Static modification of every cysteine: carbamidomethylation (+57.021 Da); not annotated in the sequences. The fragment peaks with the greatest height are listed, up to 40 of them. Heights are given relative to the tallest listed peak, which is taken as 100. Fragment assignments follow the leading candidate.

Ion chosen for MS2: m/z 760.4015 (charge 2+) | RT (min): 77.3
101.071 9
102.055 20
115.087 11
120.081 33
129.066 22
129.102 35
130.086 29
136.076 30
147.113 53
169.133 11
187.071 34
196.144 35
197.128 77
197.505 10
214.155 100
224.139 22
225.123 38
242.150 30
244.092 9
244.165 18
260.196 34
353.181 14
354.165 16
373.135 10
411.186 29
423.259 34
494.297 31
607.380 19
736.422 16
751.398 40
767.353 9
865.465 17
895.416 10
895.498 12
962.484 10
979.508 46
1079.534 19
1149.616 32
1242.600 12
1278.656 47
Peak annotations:
- y1 +K, 147.113
- y2 +L, 260.196
- y3 +Y, 423.259
- y4 +A, 494.297
- y5 +L, 607.380
- y6 +E, 736.422
- y7 +E, 865.465
- y8 +N, 979.508
- y10 +GL, 1149.616
- y11 +E, 1278.656
- b2 +QI, 242.150
- y1-H2O, 129.102
- y1-NH3, 130.086
- y8-NH3, 962.484
- b2-H2O, 224.139
- b2-NH3, 225.123
- b3-H2O, 353.181
- b3-NH3, 354.165
- b4-NH3, 411.186
- b7-NH3, 767.353
- b8-H2O, 895.416
- b10-H2O, 1079.534
- b11-H2O, 1242.600
- a1, 101.071
- a2, 214.155
- prec-H2O++, 751.398
- internal EG, 187.071
- internal NE, 244.092
- internal NEE, 373.135
- imm(E), 102.055
- imm(Y), 136.076
Match: QIEGLNEELAYLK (confident, 99%)
Modifications: none
Elemental formula: C68H110N16O23
Monoisotopic mass: 1518.7930 Da
Explained intensity: 79%
Observed mass: 1518.788 Da

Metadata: Sample origin: Homo sapiens. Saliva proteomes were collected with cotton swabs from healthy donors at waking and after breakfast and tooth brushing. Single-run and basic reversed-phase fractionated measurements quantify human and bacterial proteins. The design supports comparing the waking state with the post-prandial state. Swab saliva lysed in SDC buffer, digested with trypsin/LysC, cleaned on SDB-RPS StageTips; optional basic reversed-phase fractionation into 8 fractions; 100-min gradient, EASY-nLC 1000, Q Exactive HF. Experimental condition: material: saliva; clinical group: healthy; fraction: 6. These are HCD spectra.